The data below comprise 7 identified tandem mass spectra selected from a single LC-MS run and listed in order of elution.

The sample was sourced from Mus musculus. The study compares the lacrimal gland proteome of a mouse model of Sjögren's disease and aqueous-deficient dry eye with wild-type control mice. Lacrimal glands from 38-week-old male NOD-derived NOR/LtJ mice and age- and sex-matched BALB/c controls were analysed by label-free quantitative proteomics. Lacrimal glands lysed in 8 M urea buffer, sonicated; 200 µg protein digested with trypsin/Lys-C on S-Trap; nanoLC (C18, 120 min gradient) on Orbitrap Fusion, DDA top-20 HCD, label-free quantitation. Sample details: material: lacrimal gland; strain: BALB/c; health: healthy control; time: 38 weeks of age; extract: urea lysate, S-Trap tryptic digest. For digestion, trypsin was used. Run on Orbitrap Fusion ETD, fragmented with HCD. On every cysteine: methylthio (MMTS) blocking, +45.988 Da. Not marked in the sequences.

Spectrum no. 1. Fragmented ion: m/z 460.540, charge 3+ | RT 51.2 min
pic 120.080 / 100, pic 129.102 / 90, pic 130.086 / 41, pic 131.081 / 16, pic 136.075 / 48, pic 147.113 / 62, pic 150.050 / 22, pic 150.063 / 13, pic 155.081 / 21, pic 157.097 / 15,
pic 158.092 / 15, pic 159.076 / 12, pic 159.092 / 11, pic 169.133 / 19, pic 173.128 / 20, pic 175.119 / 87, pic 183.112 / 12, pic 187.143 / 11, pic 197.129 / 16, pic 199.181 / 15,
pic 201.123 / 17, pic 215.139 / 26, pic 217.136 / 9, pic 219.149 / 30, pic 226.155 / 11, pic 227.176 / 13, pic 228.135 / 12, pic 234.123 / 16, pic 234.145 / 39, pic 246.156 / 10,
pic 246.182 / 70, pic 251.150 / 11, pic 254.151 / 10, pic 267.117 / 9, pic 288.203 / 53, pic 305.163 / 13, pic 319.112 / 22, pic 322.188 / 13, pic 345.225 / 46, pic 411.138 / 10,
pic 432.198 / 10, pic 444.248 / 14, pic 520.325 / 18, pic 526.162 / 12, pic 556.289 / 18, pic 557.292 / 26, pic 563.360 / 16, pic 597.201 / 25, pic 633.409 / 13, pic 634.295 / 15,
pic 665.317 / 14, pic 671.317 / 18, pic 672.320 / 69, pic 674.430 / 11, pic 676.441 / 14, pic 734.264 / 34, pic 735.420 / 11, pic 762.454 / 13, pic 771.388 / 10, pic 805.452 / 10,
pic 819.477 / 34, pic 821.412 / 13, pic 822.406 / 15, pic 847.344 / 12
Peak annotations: 120.080 = F immonium | 129.102 = y1-H2O | 130.086 = y1-NH3 | 131.081 = a2 | 147.113 = y1 | 159.076 = b2 | 254.151 = b3-H2O | 322.188 = internal LHA | 411.138 = y3 | 526.162 = y4 | 597.201 = y5 | 734.264 = y6 | 847.344 = y7
Matches:
#1 GTINFLHADCDK (prob. 0.99)
Modified residues: only the fixed ones
Matched intensity: 29%
Stretches of unproven order: G1-T2, I3-F5, C10-D11

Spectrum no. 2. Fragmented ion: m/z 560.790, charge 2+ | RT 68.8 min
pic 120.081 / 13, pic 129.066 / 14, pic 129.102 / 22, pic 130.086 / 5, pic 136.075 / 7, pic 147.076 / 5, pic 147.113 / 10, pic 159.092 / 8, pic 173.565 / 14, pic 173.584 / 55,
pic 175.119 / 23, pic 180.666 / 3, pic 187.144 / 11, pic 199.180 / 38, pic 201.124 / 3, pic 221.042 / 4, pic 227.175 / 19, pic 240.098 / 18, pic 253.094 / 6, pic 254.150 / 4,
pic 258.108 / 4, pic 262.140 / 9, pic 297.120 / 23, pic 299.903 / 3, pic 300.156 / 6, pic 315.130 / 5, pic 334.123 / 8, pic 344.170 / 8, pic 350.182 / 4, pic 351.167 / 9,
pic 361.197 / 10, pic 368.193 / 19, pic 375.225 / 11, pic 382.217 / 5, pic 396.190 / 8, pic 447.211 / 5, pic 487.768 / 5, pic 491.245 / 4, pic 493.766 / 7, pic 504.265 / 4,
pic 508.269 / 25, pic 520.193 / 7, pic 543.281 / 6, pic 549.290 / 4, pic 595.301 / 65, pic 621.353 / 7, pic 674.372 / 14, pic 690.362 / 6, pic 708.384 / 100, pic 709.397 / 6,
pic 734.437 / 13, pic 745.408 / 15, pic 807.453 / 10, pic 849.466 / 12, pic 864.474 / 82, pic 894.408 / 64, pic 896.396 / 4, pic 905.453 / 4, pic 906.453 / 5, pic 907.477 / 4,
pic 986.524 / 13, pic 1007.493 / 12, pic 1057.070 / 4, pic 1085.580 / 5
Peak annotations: 129.102 = y1-H2O | 130.086 = y1-NH3 | 147.113 = y1 | 199.180 = a2 | 227.175 = b2 | 262.140 = y2 | 300.156 = internal LGE | 334.123 = internal LCA | 375.225 = y3 | 447.211 = b4 | 504.265 = y4 | 543.281 = y5-H2O | 674.372 = y6 | 745.408 = y7 | 894.408 = y8 | 1007.493 = y9
Matches:
#1 ILCALGELDK (prob. 0.99)
Modified residues: only the fixed ones
Matched intensity: 27%
Stretches of unproven order: L5-G6
Probable second peptide in the scan: EQGVLSFWR (2+, m/z 561.29): 175.119 = y1 | 258.108 = b2 | 315.130 = b3 | 361.197 = y2 | 508.269 = y3 | 595.301 = y4 | 708.384 = y5 | 807.453 = y6 | 864.474 = y7

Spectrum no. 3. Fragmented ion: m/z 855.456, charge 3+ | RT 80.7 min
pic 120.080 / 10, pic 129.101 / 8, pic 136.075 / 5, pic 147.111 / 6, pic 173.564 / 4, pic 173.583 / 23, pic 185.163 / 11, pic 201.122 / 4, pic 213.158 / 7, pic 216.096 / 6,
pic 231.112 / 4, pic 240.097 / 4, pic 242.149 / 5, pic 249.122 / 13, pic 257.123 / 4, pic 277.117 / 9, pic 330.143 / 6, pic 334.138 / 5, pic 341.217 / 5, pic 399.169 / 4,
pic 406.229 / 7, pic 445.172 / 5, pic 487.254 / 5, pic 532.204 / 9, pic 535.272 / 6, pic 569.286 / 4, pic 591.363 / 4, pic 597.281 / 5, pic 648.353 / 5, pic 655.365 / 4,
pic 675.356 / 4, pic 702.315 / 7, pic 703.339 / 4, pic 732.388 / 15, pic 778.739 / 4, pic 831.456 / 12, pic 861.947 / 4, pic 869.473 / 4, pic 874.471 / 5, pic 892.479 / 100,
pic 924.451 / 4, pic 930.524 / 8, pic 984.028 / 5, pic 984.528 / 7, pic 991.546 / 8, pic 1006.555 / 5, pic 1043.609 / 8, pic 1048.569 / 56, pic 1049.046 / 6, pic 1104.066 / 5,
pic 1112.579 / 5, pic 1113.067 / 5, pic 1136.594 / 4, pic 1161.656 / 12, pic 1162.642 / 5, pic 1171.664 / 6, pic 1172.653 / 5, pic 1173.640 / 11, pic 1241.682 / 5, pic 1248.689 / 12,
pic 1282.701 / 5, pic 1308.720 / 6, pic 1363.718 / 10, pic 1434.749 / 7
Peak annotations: 129.101 = y1-H2O | 147.111 = y1 | 185.163 = a2 | 213.158 = b2 | 341.217 = b3 | 675.356 = y6 | 732.388 = y7 | 831.456 = y8 | 924.451 = b8-NH3 | 930.524 = y9 | 984.028 = y18++ | 984.528 = y18++ isotope | 1043.609 = y10 | 1104.066 = y20-NH3++ | 1112.579 = y20++ | 1171.664 = y11 | 1308.720 = y12
Matches:
#1 VLQQETEIDSIHQLVVGATENIK (prob. 0.99)
Modified residues: none
Matched intensity: 22%
Stretches of unproven order: V1-L2, Q4-E5, T6-I11, A18-I22
Probable second peptide in the scan: EFADSLGVPFLETSAK (2+, m/z 855.93): 277.117 = b2 | 406.229 = y4 | 535.272 = y5 | 648.353 = y6 | 892.479 = y8 | 991.546 = y9 | 1048.569 = y10 | 1161.656 = y11 | 1248.689 = y12 | 1434.749 = y14

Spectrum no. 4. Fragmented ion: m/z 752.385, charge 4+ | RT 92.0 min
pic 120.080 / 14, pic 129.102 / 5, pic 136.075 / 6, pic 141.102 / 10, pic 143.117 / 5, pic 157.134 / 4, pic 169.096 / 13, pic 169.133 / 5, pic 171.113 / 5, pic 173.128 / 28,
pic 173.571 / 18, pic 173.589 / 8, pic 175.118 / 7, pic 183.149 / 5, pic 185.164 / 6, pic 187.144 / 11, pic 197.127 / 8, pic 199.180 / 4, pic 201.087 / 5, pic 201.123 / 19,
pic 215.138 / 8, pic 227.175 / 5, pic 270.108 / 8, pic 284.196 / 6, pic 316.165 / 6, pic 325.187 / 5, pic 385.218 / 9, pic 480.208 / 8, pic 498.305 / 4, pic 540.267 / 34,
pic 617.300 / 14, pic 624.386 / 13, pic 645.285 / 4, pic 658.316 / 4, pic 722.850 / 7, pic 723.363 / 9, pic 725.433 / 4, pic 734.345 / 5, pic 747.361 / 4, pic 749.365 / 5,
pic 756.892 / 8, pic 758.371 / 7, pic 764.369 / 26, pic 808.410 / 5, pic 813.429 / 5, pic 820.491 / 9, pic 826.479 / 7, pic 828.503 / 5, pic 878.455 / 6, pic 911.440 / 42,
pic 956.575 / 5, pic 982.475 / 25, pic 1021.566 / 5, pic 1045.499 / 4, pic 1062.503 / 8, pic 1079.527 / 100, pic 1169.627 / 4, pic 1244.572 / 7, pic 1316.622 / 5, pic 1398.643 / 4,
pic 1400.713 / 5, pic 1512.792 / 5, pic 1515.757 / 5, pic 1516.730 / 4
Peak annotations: 120.080 = F immonium | 141.102 = internal PA-CO | 143.117 = internal AV-CO | 169.096 = internal PA | 169.133 = internal VP-CO | 171.113 = internal AV | 173.128 = a2 | 175.118 = y1 | 187.144 = internal IT-CO | 197.127 = internal VP | 201.087 = internal AE | 201.123 = b2 | 215.138 = internal IT | 284.196 = internal AVI | 316.165 = internal PAF | 540.267 = y9++ | 617.300 = y5 | 645.285 = b6-H2O | 722.850 = b13++ | 734.345 = b7 | 749.365 = b14-H2O++ | 758.371 = b14++ | 764.369 = y6 | 911.440 = y7 | 982.475 = y8 | 1062.503 = y9-NH3 | 1079.527 = y9
Matches:
#1 SLAEDFAEQPIKDAVITVPAFFNQAER (prob. 0.90)
Modified residues: none
Matched intensity: 65%
Stretches of unproven order: S1-L2, A3-A7, E8-D13, V15-V18, N23-E26
Probable second peptide in the scan: DGPLNMILDDGGDLTNLIHTK (3+, m/z 751.38): 270.108 = b3 | 385.218 = y3 | 498.305 = y4 | 725.433 = y6 | 826.479 = y7

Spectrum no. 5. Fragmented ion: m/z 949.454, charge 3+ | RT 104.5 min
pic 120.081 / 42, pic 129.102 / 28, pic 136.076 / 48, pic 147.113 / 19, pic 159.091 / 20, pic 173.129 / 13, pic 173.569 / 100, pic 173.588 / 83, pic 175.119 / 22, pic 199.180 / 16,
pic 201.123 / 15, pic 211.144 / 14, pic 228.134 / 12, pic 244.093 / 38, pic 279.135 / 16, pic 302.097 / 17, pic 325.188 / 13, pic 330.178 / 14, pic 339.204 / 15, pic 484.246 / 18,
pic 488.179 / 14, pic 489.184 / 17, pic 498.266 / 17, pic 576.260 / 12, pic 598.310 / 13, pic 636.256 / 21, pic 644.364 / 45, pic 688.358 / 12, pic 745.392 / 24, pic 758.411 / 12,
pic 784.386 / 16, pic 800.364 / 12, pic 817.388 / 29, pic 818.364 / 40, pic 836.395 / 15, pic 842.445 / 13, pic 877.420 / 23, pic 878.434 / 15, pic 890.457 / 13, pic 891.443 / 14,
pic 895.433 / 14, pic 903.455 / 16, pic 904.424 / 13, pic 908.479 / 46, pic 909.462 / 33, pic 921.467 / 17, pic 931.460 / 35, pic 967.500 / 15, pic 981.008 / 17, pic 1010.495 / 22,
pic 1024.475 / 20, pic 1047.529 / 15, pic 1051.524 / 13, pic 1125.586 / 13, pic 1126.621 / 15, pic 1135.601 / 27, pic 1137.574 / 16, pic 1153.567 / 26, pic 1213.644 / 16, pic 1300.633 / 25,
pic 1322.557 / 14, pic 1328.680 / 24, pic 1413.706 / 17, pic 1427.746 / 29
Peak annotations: 120.081 = F immonium | 129.102 = y1-H2O | 136.076 = Y immonium | 147.113 = y1 | 244.093 = b2 | 325.188 = internal NIP | 339.204 = internal PLQ | 644.364 = y6 | 842.445 = b7 | 890.457 = y8-H2O | 891.443 = y8-NH3 | 908.479 = y8 | 1135.601 = y10 | 1322.557 = b11
Matches:
#1 ENIPLQFSEDCLYLNIYTPADLTK (prob. 0.90)
Modified residues: only the fixed ones
Matched intensity: 26%
Stretches of unproven order: E1-N2, I3-F7, S8-C11, L12-L14, N15-I16, Y17-T18, P19-T23

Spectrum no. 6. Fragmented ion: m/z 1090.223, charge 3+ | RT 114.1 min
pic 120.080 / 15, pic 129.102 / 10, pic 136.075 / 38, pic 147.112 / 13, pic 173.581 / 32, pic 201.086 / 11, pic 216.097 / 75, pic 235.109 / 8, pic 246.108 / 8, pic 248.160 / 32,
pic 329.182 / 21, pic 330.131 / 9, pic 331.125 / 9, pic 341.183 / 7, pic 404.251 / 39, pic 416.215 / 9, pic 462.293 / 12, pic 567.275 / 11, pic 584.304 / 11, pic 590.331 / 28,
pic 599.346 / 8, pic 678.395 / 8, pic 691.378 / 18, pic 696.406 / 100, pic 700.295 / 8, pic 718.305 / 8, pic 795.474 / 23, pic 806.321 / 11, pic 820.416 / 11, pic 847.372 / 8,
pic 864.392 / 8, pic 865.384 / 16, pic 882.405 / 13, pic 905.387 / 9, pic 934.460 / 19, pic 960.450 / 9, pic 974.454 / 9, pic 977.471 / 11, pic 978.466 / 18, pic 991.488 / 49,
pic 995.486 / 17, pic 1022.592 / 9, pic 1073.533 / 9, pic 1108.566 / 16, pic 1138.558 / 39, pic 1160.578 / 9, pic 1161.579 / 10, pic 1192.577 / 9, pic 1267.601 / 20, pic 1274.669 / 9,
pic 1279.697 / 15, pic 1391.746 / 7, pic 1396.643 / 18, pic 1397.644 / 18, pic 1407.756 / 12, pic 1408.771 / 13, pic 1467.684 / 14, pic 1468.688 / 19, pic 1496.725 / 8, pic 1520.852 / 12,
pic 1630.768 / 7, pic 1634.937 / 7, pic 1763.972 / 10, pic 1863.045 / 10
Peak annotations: 129.102 = y1-H2O | 147.112 = y1 | 216.097 = b2 | 329.182 = b3 | 416.215 = b4 | 462.293 = y4 | 584.304 = b6-H2O | 599.346 = y5 | 678.395 = y6-H2O | 696.406 = y6 | 795.474 = y7 | 1022.592 = y9 | 1279.697 = y11 | 1407.756 = y12 | 1408.771 = y12 isotope | 1496.725 = b27-NH3++ | 1520.852 = y13
Matches:
#1 TNLSSVSDCVQQVVELLQEQNIVPHTTIK (prob. 0.90)
Modified residues: only the fixed ones
Matched intensity: 33%
Stretches of unproven order: T1-N2, S5-L16, E19-Q20, N21-I22, T26-I28
Probable second peptide in the scan: SGTIFDNFLITNDEAYAEEFGNETWGVTK (3+, m/z 1090.17): 246.108 = b3 | 248.160 = y2 | 404.251 = y4 | 590.331 = y5 | 691.378 = y6 | 820.416 = y7 | 882.405 = b8 | 934.460 = y8 | 991.488 = y9 | 995.486 = b9 | 1108.566 = b10 | 1138.558 = y10 | 1267.601 = y11 | 1396.643 = y12 | 1467.684 = y13

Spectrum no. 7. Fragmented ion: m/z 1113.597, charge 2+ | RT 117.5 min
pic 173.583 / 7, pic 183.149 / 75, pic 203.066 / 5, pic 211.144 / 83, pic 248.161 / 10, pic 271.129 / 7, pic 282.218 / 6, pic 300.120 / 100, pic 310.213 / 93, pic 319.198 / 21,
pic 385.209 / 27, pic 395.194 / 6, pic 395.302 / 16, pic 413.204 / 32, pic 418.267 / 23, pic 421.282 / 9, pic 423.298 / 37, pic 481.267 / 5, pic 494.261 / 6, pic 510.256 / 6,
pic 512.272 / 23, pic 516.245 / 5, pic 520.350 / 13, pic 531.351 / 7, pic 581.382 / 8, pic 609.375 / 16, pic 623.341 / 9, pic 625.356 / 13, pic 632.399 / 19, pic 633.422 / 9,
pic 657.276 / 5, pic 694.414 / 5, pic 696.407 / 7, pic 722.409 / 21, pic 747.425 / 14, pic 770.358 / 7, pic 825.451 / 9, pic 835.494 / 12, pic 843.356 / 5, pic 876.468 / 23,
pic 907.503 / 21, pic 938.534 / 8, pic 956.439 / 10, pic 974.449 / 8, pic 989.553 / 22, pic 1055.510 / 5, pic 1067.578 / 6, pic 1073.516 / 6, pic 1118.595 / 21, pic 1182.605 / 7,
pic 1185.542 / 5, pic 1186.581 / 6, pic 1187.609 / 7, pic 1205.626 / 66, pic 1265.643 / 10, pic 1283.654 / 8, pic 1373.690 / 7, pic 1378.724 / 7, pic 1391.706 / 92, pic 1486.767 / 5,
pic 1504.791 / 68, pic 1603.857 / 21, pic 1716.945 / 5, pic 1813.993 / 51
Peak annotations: 183.149 = internal PI-CO | 203.066 = b2 | 211.144 = internal PI | 248.161 = y2 | 300.120 = b3 | 310.213 = internal PLV | 319.198 = y3 | 385.209 = a4 | 395.194 = b4-H2O | 413.204 = b4 | 418.267 = y4 | 421.282 = internal PIPL | 423.298 = internal IPLV | 510.256 = b5 | 516.245 = internal IWSE | 520.350 = internal PIPLV | 531.351 = y5 | 609.375 = internal PLVIW | 623.341 = b6 | 632.399 = y6 | 694.414 = a7 | 696.407 = internal PLVIWS | 722.409 = b7 | 747.425 = y7 | 835.494 = b8 | 876.468 = y8 | 907.503 = y16++ | 989.553 = y9 | 1118.595 = y10 | 1187.609 = y11-H2O | 1205.626 = y11 | 1373.690 = y12-H2O | 1391.706 = y12 | 1486.767 = y13-H2O | 1504.791 = y13 | 1603.857 = y14 | 1716.945 = y15 | 1813.993 = y16
Matches:
#1 SDPIPLVIWSEIEDTIVATK (prob. 0.99)
Modified residues: none
Matched intensity: 83%
Stretches of unproven order: S1-D2, T19-K20